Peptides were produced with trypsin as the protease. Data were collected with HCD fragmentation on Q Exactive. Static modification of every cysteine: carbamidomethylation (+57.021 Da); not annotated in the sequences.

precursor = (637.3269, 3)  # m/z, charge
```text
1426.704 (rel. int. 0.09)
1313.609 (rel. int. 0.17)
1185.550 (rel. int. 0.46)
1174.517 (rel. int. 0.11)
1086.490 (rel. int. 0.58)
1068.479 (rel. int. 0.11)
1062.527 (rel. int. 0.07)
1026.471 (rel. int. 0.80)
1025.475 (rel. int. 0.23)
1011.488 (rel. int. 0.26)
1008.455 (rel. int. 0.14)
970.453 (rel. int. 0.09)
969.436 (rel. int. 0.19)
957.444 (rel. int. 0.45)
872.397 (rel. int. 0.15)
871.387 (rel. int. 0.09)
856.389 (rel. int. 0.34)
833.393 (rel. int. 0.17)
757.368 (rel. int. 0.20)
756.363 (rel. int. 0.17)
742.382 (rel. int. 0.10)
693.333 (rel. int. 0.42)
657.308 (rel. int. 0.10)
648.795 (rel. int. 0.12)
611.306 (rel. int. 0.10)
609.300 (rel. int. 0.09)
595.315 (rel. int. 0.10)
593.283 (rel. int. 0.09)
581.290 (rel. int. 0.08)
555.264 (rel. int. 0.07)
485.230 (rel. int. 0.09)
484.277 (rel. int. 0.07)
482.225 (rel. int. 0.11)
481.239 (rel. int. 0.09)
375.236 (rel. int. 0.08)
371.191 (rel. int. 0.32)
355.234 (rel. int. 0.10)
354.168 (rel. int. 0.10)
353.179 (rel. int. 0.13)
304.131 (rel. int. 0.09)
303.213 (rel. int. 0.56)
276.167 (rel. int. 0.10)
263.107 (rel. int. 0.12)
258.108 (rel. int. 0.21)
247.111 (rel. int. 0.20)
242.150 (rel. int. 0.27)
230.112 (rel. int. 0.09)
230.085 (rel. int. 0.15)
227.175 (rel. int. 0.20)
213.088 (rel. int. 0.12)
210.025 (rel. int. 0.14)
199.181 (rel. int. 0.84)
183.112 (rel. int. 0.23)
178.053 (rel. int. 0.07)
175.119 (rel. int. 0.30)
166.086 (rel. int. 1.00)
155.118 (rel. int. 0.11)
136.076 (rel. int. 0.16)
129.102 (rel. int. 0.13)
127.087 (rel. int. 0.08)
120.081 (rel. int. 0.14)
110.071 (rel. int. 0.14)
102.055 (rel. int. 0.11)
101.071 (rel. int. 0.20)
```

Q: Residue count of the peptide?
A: A total of 16 residues.

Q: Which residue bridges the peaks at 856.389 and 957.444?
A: For a gap of 101.055, the match is threonine (T), with residue mass 101.048.

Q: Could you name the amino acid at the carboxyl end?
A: Arginine (R)

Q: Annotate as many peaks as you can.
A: y1 = 175.119, y2 = 303.213, y6 = 693.333, y7 = 856.389, y8 = 957.444, y9 = 1086.490, y10 = 1185.550, y10^2+ = 593.283, y11 = 1313.609, y11^2+ = 657.308, y12 = 1426.704, b2 = 227.175, b3 = 355.234, b4 = 484.277, y9-18 = 1068.479, y11-17^2+ = 648.795, y14-18^2+ = 833.393, a2 = 199.181, internal-QE-28 = 230.112, internal-IQ = 242.150, internal-QE = 258.108, internal-IQE-18 = 353.179, internal-IQE = 371.191, imm Q = 101.071, imm E = 102.055, imm Y = 136.076

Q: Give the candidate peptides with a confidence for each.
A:
- IIQELQVETYGSMDKR, 99%

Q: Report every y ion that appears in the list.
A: y1, y2, y6, y7, y8, y9, y10, y11 and y12.